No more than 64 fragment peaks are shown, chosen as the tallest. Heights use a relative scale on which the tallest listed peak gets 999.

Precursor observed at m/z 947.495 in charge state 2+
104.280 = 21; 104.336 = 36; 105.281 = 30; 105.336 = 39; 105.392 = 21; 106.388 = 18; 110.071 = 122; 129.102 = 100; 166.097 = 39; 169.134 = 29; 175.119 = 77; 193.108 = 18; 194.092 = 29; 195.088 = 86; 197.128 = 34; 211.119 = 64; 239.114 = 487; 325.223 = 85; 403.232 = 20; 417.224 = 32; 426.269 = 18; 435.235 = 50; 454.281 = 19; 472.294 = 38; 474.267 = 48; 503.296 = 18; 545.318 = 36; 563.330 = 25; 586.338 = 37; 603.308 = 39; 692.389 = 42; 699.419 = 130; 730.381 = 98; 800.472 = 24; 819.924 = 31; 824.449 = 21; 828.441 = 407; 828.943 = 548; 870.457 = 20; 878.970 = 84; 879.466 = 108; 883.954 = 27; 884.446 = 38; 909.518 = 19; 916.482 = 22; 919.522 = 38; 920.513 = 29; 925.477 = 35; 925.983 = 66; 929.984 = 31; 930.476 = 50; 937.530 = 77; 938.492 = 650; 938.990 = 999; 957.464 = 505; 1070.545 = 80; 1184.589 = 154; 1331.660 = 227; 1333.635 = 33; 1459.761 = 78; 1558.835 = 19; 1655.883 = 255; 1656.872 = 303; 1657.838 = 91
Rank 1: HTPVKFNIPQEEAVER [99%]
Mods: none
Molecular formula: C84H132N24O26
Bonds covered: 12 of 15
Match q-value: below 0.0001
From protein: 4-hydroxy-3-methylbut-2-en-1-yl diphosphate synthase (flavodoxin) (ispG, B2UKT9)
Organism: Akkermansia muciniphila
Precursor neutral mass: 1892.975 Da
Fragment assignments:
110.071: H immonium
169.134: internal PV-CO
175.119: y_1
197.128: internal PV
211.119: a_2
239.114: b_2
325.223: internal PVK
403.232: y_3
417.224: b_4-H2O
426.269: internal TPVK
435.235: b_4
472.294: internal PVKF
474.267: y_4
503.296: internal KFNI
545.318: b_5-H2O
563.330: b_5
586.338: internal PVKFN
603.308: y_5
692.389: b_6-H2O
699.419: internal PVKFNI
730.381: y_12++
819.924: y_14-NH3++
824.449: b_7
828.441: y_14++
828.943: y_14++ 13C
870.457: y_15-NH3++
878.970: y_15++
879.466: y_15++ 13C
919.522: b_8-H2O
937.530: b_8
938.492: parent-H2O++
938.990: parent-NH3++
957.464: y_8
1070.545: y_9
1184.589: y_10
1331.660: y_11
1459.761: y_12
1558.835: y_13
1655.883: y_14
1656.872: y_14 13C

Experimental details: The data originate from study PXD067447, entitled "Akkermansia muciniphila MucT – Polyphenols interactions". The sample was prepared from Akkermansia muciniphila ATCC BAA-835. Conditions of this sample: strain: MucT (ATCC BAA-835); material: cells; medium: basal medium; treatment: vehicle control; time: 21 h. The protease here was trypsin. For these measurements the instrument was Orbitrap Exploris 480 and fragmentation was done by HCD.